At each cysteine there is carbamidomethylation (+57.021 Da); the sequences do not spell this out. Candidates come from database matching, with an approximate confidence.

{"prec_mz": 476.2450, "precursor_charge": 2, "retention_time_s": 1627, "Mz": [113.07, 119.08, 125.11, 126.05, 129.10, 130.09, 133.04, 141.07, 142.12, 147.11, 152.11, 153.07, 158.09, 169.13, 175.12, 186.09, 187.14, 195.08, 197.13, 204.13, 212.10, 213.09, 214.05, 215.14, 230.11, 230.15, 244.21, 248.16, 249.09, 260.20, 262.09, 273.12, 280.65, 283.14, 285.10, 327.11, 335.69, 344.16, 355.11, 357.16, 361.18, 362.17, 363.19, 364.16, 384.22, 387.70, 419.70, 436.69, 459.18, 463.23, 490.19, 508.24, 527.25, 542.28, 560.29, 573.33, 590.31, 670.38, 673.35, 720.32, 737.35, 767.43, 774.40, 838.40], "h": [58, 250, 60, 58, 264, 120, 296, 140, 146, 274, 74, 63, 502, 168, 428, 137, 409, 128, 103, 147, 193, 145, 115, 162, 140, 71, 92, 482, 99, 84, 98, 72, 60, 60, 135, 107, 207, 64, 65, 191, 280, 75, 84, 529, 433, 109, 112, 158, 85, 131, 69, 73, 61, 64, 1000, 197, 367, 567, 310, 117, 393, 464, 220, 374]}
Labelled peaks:
* 147.11 = y1+ +K
* 248.16 = y2+ +T
* 363.19 = y3+ +D
* 590.31 = y5+ +LN
* 737.35 = y6+ +M(+15.99)
* 838.40 = y7+ +T
* 419.70 = y7++
* 215.14 = b2+ +LT
* 362.17 = b3+ +M(+15.99)
* 129.10 = y1-H2O+
* 130.09 = y1-NH3+
* 230.15 = y2-H2O+
* 230.11 = y4-H2O++
* 673.35 = y6-CH4SO+
* 720.32 = y6-NH3+
* 774.40 = y7-CH4SO+
* 387.70 = y7-CH4SO++
* 197.13 = b2-H2O+
* 344.16 = b3-H2O+
* 187.14 = a2+
* 490.19 = int M(+15.99)LND
Likeliest peptide: LTM(+15.99)LNDTK
Conf.: confident
Modified residues: oxidation on M3
Chemical formula: C39H70N10O15S
Error: +1.2 ppm
Bond coverage: 6 of 7
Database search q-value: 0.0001
Probably co-isolated: NAPPPSELK/2 at m/z 476.76, with b2+ 186.09, y2+ 260.20, b3+ 283.14, y5+ 573.33, y6+ 670.38, y7+ 767.43

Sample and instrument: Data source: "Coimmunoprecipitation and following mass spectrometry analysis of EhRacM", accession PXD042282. The biological source of the sample is Entamoeba histolytica HM-1:IMSS. Proteins were digested with trypsin. Mass spectrometer used: Orbitrap Fusion Lumos.